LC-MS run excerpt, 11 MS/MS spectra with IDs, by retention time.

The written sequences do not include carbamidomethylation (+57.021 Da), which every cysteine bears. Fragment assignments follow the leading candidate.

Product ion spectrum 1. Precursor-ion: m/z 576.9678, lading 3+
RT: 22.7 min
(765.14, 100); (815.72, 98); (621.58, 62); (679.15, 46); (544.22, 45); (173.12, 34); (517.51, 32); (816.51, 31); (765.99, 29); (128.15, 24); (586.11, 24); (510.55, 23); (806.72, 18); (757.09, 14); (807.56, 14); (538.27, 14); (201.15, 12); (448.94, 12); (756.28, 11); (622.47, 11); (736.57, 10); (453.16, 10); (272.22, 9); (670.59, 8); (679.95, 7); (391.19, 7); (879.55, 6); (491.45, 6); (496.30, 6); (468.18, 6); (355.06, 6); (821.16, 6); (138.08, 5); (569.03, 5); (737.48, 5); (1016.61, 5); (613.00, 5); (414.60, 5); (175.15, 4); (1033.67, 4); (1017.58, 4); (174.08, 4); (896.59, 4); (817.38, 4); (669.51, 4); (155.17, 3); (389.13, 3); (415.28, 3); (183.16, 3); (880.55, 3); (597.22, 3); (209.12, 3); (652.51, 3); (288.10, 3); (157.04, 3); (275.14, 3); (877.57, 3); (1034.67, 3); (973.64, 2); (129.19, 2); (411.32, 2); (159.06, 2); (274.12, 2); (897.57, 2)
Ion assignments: {"175.15": "y1 +R", "272.22": "y2 +P", "669.51": "y5 +LQR", "896.59": "y7 +NL", "448.94": "y7++", "1033.67": "y8 +H", "517.51": "y8++", "586.11": "y9++ +H", "621.58": "y10++ +A", "679.15": "y11++ +D", "453.16": "y11+++", "736.57": "y12++ +D", "765.14": "y13++ +G", "510.55": "y13+++", "815.72": "y14++ +T", "544.22": "y14+++", "201.15": "b2 +VT", "411.32": "y3-NH3", "183.16": "b2-H2O", "173.12": "a2", "538.27": "y4-H2O or y14-H2O+++", "756.28": "y13-H2O++ or y13-NH3++", "806.72": "y14-H2O++ or y14-NH3++", "897.57": "y7 isotope", "1034.67": "y8 isotope"}
Putative peptide: VTGDDAHHNLLQRPR
P(correct): 99%
Theoretical neutral mass: 1727.8816 Da; Error: +0.0 ppm; Bond coverage: 11 of 14

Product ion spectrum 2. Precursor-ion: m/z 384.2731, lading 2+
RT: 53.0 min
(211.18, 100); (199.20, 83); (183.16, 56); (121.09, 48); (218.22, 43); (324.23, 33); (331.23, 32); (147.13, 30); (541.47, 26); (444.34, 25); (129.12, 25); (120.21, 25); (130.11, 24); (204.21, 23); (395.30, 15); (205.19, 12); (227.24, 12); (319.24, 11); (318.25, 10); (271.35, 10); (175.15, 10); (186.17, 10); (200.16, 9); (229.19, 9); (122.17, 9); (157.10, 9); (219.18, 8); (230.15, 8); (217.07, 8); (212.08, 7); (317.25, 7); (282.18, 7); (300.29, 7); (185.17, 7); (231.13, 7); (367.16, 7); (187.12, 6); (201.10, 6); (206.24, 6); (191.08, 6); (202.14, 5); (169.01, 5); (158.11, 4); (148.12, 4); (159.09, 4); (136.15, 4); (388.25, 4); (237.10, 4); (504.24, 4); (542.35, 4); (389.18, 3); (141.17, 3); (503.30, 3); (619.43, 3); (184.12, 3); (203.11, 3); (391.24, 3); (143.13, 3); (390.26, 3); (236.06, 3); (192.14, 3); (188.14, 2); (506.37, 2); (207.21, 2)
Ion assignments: {"147.13": "y1 +K", "218.22": "y2 +A", "331.23": "y3 +I", "444.34": "y4 +L", "541.47": "y5 +P", "271.35": "y5++", "227.24": "b2 +LL", "324.23": "b3 +P", "129.12": "y1-H2O", "199.20": "a2", "542.35": "y5 isotope"}
Putative peptide: LLPLIAK
P(correct): 99%
Theoretical neutral mass: 766.5317 Da; Error: -0.0 ppm; Bond coverage: 5 of 6

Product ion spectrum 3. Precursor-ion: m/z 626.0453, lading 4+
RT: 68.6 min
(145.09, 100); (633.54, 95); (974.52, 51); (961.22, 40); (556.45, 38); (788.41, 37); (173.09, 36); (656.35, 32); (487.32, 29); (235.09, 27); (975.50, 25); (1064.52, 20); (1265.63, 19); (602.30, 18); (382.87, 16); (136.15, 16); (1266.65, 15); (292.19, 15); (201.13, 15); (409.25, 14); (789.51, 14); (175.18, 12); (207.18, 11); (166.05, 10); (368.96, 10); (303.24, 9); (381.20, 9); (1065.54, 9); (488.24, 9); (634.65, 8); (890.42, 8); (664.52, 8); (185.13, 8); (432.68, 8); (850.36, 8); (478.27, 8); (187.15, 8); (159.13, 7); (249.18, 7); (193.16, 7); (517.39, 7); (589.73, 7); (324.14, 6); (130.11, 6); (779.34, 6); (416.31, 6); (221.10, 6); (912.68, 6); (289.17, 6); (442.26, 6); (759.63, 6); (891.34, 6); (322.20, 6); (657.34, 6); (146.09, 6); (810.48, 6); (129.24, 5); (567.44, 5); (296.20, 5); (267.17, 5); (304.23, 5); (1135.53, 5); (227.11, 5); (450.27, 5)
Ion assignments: {"175.18": "y1 +R", "303.24": "y2 +Q", "416.31": "y3 +L", "487.32": "y4 +A", "602.30": "y5 +D", "788.41": "y6 +W", "974.52": "y7 +W", "556.45": "y8++ +H", "1265.63": "y10 +PG", "633.54": "y10++", "912.68": "y16++", "961.22": "y17++ +P", "173.09": "b2 +TA", "145.09": "a2", "159.13": "Imm-W", "488.24": "y4 isotope", "789.51": "y6 isotope", "975.50": "y7 isotope", "1266.65": "y10 isotope"}
Putative peptide: TASSPHPGGTEVDPGHWWDALQR
P(correct): 99%
Theoretical neutral mass: 2500.1520 Da; Error: +0.0 ppm; Bond coverage: 12 of 22

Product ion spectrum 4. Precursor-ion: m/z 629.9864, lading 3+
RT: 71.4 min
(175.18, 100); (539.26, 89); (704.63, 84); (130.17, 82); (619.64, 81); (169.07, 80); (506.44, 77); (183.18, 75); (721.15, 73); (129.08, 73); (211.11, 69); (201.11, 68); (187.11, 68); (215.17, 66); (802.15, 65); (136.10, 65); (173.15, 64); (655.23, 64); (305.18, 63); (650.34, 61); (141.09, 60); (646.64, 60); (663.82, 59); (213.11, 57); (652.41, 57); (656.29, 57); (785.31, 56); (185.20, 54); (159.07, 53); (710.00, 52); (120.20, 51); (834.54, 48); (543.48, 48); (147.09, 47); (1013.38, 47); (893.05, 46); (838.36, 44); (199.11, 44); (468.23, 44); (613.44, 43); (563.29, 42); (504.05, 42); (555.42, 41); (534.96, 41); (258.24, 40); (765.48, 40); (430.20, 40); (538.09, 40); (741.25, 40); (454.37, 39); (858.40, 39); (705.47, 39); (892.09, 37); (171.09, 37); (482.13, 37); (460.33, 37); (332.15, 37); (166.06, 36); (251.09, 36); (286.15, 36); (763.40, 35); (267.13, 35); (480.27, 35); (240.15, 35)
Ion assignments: {"147.09": "y1 +K", "305.18": "y3 +SA", "468.23": "y4 +Y", "539.26": "y5 +A", "652.41": "y6 +L", "765.48": "y7 +I", "802.15": "y16++", "858.40": "y17++ +L", "173.15": "b2 +DG", "286.15": "b3 +L", "838.36": "b9", "258.24": "a3", "136.10": "Imm-Y"}
Putative peptide: DGLDAAGHTDVAILAYSAK
P(correct): 99%
Theoretical neutral mass: 1886.9374 Da; Error: -0.0 ppm; Bond coverage: 9 of 18

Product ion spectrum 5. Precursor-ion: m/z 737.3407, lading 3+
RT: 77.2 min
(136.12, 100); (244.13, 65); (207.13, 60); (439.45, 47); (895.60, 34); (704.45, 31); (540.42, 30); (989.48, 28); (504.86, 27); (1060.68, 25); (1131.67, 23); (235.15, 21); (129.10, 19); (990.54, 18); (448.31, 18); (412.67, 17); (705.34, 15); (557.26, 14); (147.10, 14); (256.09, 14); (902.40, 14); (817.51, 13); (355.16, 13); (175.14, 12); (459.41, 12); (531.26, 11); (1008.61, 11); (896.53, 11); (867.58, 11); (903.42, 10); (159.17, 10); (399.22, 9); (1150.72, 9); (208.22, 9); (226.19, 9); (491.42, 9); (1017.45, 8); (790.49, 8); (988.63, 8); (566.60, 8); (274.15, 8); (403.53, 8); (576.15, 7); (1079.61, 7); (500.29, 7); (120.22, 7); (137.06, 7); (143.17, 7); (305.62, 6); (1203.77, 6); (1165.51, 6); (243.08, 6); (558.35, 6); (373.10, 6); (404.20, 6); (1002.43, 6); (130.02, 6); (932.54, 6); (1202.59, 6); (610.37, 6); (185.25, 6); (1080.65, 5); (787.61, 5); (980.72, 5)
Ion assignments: {"147.10": "y1 +K", "244.13": "y2 +P", "373.10": "y3 +E", "1002.43": "y8", "1165.51": "y9 +Y", "988.63": "y16++", "235.15": "b2 +YA", "459.41": "b8++", "129.10": "y1-H2O", "226.19": "y2-H2O", "355.16": "y3-H2O", "817.51": "b14-H2O++", "207.13": "a2", "120.22": "Imm-F", "136.12": "Imm-Y", "159.17": "Imm-W"}
Putative peptide: YASGEFFDKYTDQVWEPK
P(correct): 90%
Theoretical neutral mass: 2209.0004 Da; Error: -0.1 ppm; Bond coverage: 7 of 17

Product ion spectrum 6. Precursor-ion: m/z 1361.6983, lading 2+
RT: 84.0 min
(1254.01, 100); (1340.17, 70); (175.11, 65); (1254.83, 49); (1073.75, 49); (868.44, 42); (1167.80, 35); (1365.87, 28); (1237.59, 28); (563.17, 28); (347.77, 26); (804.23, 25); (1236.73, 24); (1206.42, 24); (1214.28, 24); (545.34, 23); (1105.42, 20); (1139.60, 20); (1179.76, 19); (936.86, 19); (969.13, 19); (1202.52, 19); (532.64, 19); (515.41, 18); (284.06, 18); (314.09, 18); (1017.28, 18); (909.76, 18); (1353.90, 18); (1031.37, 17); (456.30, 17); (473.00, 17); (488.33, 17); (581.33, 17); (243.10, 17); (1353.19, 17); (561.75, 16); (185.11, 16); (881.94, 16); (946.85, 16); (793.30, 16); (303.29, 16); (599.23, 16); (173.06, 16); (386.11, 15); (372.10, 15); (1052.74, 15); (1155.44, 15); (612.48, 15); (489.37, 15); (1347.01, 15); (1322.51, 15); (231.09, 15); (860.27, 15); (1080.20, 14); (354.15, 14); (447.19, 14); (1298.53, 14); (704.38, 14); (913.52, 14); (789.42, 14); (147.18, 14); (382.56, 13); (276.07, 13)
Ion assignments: {"175.11": "y1 +R", "488.33": "y4 +VTI", "868.44": "y8", "1052.74": "y10 +AL", "1139.60": "y11 +S", "1236.73": "y12 +P", "1365.87": "y13 +E", "1254.01": "y24++", "545.34": "b5", "1167.80": "y22++ or b23++"}
Putative peptide: TDGDRVEAGLETLEPSALPPGEVTIR
P(correct): 90%
Theoretical neutral mass: 2721.3821 Da; Error: -0.0 ppm; Bond coverage: 9 of 25

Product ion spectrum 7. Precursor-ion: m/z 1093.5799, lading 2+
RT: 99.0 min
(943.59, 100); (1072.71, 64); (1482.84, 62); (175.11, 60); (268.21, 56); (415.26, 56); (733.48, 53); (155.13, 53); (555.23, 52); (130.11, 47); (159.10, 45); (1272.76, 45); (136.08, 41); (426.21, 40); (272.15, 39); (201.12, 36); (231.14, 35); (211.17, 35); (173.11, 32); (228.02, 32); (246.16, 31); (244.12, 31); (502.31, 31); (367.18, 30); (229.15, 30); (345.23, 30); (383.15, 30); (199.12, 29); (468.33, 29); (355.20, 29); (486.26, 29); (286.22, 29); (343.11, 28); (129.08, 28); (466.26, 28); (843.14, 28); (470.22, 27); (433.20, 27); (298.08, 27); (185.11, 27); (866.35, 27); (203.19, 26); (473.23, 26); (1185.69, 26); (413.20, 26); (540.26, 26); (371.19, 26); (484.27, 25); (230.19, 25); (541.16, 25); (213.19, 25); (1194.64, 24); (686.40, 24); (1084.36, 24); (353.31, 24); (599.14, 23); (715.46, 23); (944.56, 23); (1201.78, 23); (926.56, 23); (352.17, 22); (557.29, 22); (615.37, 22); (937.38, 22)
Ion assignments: {"246.16": "y2 +AR", "345.23": "y3 +V", "473.23": "y4 +Q", "733.48": "y6 +PY", "943.59": "y8 +PL", "1072.71": "y9 +E", "1185.69": "y10 +L", "1272.76": "y11 +S", "1482.84": "y13 +PI", "203.19": "b2 +MA", "433.20": "b4 +TE", "715.46": "y6-H2O", "926.56": "y8-NH3", "185.11": "b2-H2O", "286.22": "b3-H2O", "415.26": "b4-H2O", "615.37": "b6-H2O", "686.40": "b7-H2O", "175.11": "y1 or a2", "136.08": "Imm-Y", "944.56": "y8 isotope"}
Putative peptide: MATELSAPISLEPLPYQVAR
P(correct): 99%
Theoretical neutral mass: 2185.1453 Da; Error: -0.0 ppm; Bond coverage: 11 of 19

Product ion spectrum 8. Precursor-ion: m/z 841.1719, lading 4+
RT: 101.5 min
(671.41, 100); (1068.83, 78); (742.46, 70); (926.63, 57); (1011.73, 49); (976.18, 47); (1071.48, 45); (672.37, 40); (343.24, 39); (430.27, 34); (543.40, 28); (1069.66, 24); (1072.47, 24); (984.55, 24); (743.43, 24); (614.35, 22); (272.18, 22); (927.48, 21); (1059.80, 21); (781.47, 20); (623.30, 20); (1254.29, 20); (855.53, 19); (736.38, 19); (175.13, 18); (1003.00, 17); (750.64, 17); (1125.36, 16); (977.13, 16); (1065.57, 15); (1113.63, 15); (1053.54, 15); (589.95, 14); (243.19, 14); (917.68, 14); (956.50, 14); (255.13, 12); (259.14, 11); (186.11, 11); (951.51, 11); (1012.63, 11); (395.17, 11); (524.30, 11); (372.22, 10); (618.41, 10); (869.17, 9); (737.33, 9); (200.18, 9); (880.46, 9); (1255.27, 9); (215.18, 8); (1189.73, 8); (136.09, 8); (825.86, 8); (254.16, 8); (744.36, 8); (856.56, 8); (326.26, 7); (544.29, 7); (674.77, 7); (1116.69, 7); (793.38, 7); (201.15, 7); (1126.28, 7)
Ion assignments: {"175.13": "y1 +R", "272.18": "y2 +P", "343.24": "y3 +A", "430.27": "y4 +S", "543.40": "y5 +L", "614.35": "y6 +A", "671.41": "y7 +G", "742.46": "y8 +A", "855.53": "y9 +L", "984.55": "y10 +E", "1113.63": "y11 +E", "201.15": "b2 +EA", "395.17": "b4 +GH", "524.30": "b5 +E", "623.30": "b6 +V", "736.38": "b7 +I", "793.38": "b8 +G", "956.50": "b9 +Y", "1071.48": "b10 +D", "825.86": "b15++", "869.17": "b16++ +S", "926.63": "b17++ +D", "976.18": "b18++ +V", "1011.73": "b19++ +A", "674.77": "b19+++", "1068.83": "b20++ +N", "1125.36": "b21++ +L", "750.64": "b21+++", "1189.73": "b22++ +E", "1254.29": "b23++ +E", "254.16": "y2-H2O", "255.13": "y2-NH3", "326.26": "y3-NH3", "1053.54": "b10-H2O", "917.68": "b17-H2O++", "136.09": "Imm-Y", "544.29": "y5 isotope", "672.37": "y7 isotope", "737.33": "b7 isotope", "743.43": "y8 isotope", "856.56": "y9 isotope", "1072.47": "b10 isotope"}
Putative peptide: EAGHEVIGYDPRPEVSDVANLEELAGALSAPR
P(correct): 99%
Theoretical neutral mass: 3360.6586 Da; Error: -0.0 ppm; Bond coverage: 25 of 31

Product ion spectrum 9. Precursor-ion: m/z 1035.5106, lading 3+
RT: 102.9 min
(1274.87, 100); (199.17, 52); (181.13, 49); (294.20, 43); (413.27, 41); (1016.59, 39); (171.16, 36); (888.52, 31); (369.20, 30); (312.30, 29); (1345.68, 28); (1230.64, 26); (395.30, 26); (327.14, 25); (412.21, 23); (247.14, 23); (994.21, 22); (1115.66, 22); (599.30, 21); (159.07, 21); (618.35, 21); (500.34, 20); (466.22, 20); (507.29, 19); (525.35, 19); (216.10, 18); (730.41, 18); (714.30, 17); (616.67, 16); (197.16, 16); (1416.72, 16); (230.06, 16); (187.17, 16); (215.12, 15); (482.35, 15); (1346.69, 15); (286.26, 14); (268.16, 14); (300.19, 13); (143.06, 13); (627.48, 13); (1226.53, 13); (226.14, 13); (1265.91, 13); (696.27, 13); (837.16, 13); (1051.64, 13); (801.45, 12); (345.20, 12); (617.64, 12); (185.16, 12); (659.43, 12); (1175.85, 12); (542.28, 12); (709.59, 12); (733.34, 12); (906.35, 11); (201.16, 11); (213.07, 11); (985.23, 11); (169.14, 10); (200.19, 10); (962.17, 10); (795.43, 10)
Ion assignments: {"618.35": "y4", "733.34": "y5 +D", "837.16": "y13++", "994.21": "y16++ +QSV", "1051.64": "y17++ +D", "1175.85": "y19++ +TF", "1226.53": "y20++ +T", "1274.87": "y21++ +P", "187.17": "b2 +AD", "300.19": "b3 +I", "169.14": "b2-H2O", "369.20": "b4-H2O", "159.07": "Imm-W"}
Putative peptide: ADISAVPTTFDQSVVLLDVREDDEWQR
P(correct): 90%
Theoretical neutral mass: 3103.5098 Da; Error: +0.0 ppm; Bond coverage: 10 of 26

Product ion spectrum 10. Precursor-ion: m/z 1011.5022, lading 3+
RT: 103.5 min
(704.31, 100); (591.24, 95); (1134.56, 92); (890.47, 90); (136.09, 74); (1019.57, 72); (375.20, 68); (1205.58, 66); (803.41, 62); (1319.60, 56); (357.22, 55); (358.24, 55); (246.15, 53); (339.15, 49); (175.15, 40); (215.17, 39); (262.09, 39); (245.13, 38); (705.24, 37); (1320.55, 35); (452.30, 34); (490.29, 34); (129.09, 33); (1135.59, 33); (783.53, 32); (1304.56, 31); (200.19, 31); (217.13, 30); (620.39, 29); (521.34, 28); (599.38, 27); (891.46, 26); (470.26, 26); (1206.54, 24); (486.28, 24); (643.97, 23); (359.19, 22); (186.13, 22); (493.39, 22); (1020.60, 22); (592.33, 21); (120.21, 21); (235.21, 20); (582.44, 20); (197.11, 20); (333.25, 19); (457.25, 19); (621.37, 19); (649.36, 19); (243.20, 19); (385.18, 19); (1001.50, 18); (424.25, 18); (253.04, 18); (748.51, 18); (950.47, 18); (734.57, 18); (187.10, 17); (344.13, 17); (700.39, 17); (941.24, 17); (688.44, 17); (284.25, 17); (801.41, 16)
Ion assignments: {"175.15": "y1 +R", "246.15": "y2 +A", "375.20": "y3 +E", "490.29": "y4 +D", "591.24": "y5 +T", "704.31": "y6 +L", "803.41": "y7 +V", "890.47": "y8 +S", "1019.57": "y9 +E", "1134.56": "y10 +D", "1205.58": "y11 +A", "1319.60": "y12 +N", "783.53": "y14++ +VF", "243.20": "b2 +EL", "357.22": "b3 +N", "470.26": "b4 +L", "1304.56": "b11", "734.57": "b12++ +Y", "950.47": "b16++", "1001.50": "y9-H2O", "339.15": "b3-H2O", "452.30": "b4-H2O", "599.38": "b5-H2O", "700.39": "b6-H2O", "801.41": "b7-H2O", "941.24": "b16-H2O++", "215.17": "a2", "120.21": "Imm-F", "136.09": "Imm-Y", "592.33": "y5 isotope", "705.24": "y6 isotope", "891.46": "y8 isotope", "1020.60": "y9 isotope", "1135.59": "y10 isotope", "1206.54": "y11 isotope", "1320.55": "y12 isotope"}
Putative peptide: ELNLM[+15.9949]TTKPFLYVFNADESVLTDEAR
P(correct): 99%
Theoretical neutral mass: 3031.4849 Da; Error: -0.0 ppm; Bond coverage: 17 of 25

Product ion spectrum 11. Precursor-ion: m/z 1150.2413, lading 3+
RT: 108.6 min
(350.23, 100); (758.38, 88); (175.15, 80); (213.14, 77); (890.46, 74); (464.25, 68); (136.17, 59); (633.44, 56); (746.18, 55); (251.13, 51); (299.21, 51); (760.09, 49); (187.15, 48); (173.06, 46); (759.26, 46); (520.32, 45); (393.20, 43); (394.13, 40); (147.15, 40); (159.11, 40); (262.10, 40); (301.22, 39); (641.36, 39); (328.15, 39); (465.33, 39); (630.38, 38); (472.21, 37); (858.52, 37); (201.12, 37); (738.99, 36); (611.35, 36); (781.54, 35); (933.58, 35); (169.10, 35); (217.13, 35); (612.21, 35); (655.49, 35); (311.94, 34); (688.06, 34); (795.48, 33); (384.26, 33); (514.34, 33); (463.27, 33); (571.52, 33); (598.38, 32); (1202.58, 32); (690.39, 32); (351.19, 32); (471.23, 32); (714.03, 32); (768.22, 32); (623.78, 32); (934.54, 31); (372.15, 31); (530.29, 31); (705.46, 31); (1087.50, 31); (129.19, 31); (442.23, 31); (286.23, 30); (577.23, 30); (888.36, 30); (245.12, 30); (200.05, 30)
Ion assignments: {"147.15": "y1 +K", "262.10": "y2 +D", "393.20": "y3 +M", "464.25": "y4 +A", "611.35": "y5 +F", "758.38": "y6 +F", "1087.50": "y9 +TEV", "1202.58": "y10 +D", "251.13": "b2 +IH", "350.23": "b3 +V", "463.27": "b4 +I", "520.32": "b5 +G", "633.44": "b6 +I", "690.39": "b7 +G", "933.58": "b10 +AGD", "245.12": "y2-NH3", "136.17": "Imm-Y", "351.19": "b3 isotope", "759.26": "y6 isotope"}
Putative peptide: IHVIGIGAGDPDYVTAQAVAALNDTEVFFAMDK
P(correct): 90%
Theoretical neutral mass: 3447.7021 Da; Error: +0.0 ppm; Bond coverage: 15 of 32

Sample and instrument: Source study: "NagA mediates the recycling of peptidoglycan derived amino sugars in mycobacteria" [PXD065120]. The sample was taken from Mycolicibacterium smegmatis. Whole-cell proteomics of Mycobacterium smegmatis wild type and a nagA deletion mutant grown in 7H9 medium to mid-exponential phase. The study asks how loss of the GlcNAc-6-P deacetylase NagA changes cell wall related protein abundance. The sample: material: whole cells; medium: Middlebrook 7H9; time: mid-exponential phase (OD600 0.8); genotype: wild type. Enzyme: trypsin. The experiment used Orbitrap Fusion as its mass spectrometer. Fragment masses are of low resolution, good to about 0.5 m/z.